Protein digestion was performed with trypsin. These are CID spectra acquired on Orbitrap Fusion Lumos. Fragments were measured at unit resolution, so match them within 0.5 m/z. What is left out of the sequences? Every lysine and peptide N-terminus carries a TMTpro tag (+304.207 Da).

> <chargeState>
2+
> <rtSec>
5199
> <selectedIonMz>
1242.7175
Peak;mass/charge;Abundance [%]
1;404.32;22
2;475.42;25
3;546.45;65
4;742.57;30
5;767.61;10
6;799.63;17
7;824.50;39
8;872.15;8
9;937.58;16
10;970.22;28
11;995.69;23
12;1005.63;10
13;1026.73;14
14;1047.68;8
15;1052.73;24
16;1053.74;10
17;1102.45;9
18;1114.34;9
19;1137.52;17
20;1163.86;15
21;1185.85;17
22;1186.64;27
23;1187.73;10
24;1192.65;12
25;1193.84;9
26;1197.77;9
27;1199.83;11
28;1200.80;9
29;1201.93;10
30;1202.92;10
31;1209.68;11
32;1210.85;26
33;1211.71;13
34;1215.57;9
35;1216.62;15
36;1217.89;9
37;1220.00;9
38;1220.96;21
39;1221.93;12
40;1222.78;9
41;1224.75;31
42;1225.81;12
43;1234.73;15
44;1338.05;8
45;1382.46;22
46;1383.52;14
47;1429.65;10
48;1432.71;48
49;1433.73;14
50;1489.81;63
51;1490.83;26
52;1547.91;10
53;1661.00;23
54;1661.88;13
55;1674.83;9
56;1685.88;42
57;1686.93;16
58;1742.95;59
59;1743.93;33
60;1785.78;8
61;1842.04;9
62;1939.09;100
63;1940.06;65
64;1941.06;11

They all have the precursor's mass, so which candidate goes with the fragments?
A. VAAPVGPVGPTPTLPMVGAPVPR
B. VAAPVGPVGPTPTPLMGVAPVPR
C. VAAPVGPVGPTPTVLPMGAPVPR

C

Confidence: 99%
Fragment matches: {"y(20)": 1939.09, "b(3)": 546.45, "y(20) iso1": 1940.06, "y(15)": 1489.81, "y(18)": 1742.95, "y(14)": 1432.71, "y(17)": 1685.88, "y(8)": 824.50, "y(18) iso1": 1743.93, "b(5)": 742.57, "y(20)++": 970.22, "y(15) iso1": 1490.83, "b(2)": 475.42, "b(9)": 1052.73, "b(8)": 995.69, "b(15)": 1661.00, "b(1)": 404.32, "y(11)": 1137.52, "b(6)": 799.63, "y(17) iso1": 1686.93, "y(9)": 937.58, "y(12)-H2O": 1216.62, "y(12)": 1234.73, "y(14) iso1": 1433.73, "b(15) iso1": 1661.88, "y(21)++": 1005.63, "b(9) iso1": 1053.74, "b(14)": 1547.91, "y(19)": 1842.04, "y(18)++": 872.15}